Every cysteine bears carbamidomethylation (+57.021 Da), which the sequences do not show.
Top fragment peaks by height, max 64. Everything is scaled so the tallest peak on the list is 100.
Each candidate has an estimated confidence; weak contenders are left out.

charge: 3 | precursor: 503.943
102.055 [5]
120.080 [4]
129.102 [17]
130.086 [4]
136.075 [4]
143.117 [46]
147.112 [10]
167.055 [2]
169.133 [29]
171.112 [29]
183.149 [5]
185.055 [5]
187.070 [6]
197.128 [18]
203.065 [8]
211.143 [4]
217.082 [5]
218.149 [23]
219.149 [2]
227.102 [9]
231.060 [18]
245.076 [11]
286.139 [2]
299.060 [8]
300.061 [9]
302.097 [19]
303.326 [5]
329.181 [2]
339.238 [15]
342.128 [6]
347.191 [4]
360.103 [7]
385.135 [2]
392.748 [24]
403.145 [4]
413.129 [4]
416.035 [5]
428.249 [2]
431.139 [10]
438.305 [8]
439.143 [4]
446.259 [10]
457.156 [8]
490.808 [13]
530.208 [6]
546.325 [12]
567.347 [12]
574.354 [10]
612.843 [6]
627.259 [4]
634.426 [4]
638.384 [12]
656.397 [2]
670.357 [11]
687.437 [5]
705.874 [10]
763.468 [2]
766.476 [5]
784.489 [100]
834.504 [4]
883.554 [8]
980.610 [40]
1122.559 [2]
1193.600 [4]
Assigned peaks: y1 = 147.112, y2 = 218.149, y3 = 347.191, y4 = 446.259, y5 = 574.354, y6 = 687.437, y7 = 784.489, y7²⁺ = 392.748, y8 = 883.554, y9 = 980.610, y9²⁺ = 490.808, y11²⁺ = 612.843, y12²⁺ = 670.357, y13²⁺ = 705.874, b2 = 171.112, b3 = 286.139, b5 = 530.208, b6 = 627.259, y1-H2O = 129.102, y1-NH3 = 130.086, y3-H2O = 329.181, y4-H2O = 428.249, y7-H2O = 766.476, y10-H2O²⁺ = 546.325, a2 = 143.117, internal PV-CO = 169.133, internal PL-CO = 183.149, internal AD = 187.070, internal PV = 197.128, internal DN[+0.9840]-CO = 203.065, internal PL = 211.143, internal N[+0.9840]E-CO = 217.082, internal EP = 227.102, internal DN[+0.9840] = 231.060, internal N[+0.9840]E = 245.076, internal ADN[+0.9840] = 302.097, internal PLK = 339.238, internal N[+0.9840]EP = 342.128, internal DN[+0.9840]E = 360.103, internal ADN[+0.9840]E = 431.139, internal VPLK = 438.305, internal DN[+0.9840]EP = 457.156, internal PLKVE = 567.347, internal PVPLKV = 634.426, internal PLKVEA = 638.384, E immonium = 102.055
Interpretation: VADN[+0.9840]EPVPLKVEAK (fairly high, 95%)
Modified residues: deamidation on N4; Chemical formula: C67H112N16O23; Calculated monoisotopic mass: 1508.8086 Da; Backbone bonds with an ion: 12 of 13; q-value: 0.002; Source protein: DNA-directed RNA polymerase subunit beta' (rpoC, B9L7J7); Location: 1061-1074; Precursor neutral mass: 1508.807 Da

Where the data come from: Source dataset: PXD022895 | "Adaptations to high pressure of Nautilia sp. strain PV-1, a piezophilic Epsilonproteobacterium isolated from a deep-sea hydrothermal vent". The sample was obtained from Nautilia sp. PV-1. Cells lysed in Laemmli buffer with sonication and urea, SDS-PAGE gel bands trypsin-digested, peptides desalted on a precolumn and separated on a 75 µm nano column; label-free spectral counting on Q Exactive HF with nanoelectrospray. Recorded for this sample: strain: PV-1; material: cells; genome: NZ_CP026530. Cleaved with trypsin. MS instrument: Q Exactive HF.